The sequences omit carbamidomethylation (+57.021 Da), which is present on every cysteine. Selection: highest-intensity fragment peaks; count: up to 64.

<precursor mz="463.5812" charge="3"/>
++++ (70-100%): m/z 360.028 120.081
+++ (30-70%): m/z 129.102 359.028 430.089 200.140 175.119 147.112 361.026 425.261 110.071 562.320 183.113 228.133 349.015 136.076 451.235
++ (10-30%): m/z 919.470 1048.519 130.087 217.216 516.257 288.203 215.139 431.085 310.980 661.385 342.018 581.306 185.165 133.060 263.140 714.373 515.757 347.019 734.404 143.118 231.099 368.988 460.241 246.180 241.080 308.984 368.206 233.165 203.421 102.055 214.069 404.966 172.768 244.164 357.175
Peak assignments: 175.119 y1 +R, 288.203 y2 +L, 425.261 y3 +H, 562.320 y4 +H, 661.385 y5 +V, 919.470 y7 +EE, 460.241 y7++, 1048.519 y8 +E, 581.306 y9++ +L, 228.133 b2 +IN, 451.235 y7-H2O++, 515.757 y8-H2O++, 516.257 y8-NH3++, 200.140 a2, 357.175 internal NLE, 102.055 imm E, 110.071 imm H
Shortlist:
#1 INLEEEVHHLR: very high
PTMs: none
Elemental formula: C60H97N19O19
Precursor error: +0.7 ppm
Backbone bonds with an ion: 8 of 10
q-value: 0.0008
Observed mass: 1387.722 Da

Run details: Sample organism: Anncaliia algerae. Experimental condition: material: purified polar tubes from germinated spores; extract: total extract: 2.5% SDS with 100 mM DTT. Enzyme used for proteolysis: trypsin. Tandem mass spectra were obtained on Q Exactive HF by means of HCD fragmentation.